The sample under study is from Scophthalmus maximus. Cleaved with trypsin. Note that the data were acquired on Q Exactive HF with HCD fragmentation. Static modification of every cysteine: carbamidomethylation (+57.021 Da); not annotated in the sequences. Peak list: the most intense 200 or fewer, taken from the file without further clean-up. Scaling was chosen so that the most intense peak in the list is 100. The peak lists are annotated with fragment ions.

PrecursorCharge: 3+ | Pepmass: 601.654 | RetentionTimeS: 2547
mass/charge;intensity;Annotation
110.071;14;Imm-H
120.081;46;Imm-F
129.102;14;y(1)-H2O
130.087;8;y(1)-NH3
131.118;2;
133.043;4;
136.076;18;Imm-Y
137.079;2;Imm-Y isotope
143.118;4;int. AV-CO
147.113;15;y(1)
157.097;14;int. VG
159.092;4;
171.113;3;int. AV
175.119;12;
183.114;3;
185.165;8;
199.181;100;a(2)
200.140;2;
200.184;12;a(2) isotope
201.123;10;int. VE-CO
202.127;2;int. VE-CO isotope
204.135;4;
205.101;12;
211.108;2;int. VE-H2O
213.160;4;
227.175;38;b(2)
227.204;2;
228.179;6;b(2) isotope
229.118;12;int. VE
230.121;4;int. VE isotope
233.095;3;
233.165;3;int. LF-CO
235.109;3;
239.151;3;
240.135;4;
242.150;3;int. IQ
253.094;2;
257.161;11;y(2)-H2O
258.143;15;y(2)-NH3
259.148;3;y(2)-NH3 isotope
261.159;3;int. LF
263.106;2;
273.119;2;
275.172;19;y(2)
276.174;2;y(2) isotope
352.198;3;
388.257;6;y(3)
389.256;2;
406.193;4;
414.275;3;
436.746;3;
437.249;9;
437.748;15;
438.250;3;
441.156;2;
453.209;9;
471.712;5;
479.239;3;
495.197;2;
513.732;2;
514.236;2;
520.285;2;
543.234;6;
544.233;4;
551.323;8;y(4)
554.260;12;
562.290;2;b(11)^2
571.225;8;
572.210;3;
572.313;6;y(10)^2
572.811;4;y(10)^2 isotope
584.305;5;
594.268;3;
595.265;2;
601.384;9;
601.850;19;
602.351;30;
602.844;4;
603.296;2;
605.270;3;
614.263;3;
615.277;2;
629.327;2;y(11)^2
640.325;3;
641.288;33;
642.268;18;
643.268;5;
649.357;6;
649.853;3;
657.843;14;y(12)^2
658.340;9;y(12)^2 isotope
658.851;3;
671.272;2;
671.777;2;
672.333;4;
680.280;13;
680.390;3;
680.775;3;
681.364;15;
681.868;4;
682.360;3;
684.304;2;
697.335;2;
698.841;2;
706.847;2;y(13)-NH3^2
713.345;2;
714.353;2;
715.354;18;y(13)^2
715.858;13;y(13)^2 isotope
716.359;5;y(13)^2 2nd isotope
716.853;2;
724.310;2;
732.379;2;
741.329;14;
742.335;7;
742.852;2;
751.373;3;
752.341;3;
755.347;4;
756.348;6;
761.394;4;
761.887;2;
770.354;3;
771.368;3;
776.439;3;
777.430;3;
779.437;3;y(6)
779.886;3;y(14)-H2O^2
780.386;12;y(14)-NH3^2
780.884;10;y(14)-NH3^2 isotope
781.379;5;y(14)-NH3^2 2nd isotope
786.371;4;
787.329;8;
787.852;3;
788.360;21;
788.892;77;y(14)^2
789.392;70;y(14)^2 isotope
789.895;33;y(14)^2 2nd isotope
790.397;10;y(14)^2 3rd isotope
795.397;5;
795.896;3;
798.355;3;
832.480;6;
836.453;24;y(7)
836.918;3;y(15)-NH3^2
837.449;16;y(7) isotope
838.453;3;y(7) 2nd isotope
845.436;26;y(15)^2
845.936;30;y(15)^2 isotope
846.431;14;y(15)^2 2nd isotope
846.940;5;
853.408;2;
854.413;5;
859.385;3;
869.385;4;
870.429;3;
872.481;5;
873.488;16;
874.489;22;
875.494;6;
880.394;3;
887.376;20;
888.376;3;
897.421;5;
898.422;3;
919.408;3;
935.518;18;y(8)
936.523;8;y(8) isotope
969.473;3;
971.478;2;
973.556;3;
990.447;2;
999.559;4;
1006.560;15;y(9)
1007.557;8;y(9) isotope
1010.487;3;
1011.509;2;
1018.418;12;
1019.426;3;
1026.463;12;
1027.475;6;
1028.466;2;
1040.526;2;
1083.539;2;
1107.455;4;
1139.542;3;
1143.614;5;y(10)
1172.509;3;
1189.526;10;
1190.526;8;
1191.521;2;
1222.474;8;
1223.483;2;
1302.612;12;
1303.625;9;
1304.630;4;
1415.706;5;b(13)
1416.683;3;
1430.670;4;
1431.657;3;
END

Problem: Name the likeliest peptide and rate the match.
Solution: ILFDGNHAVGVEYIQK (confident, 99%)

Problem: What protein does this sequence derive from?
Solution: Choline dehydrogenase (CHDH, A0A8D3AK00), residues 300 to 315 (other genes whose proteins hold it: 2).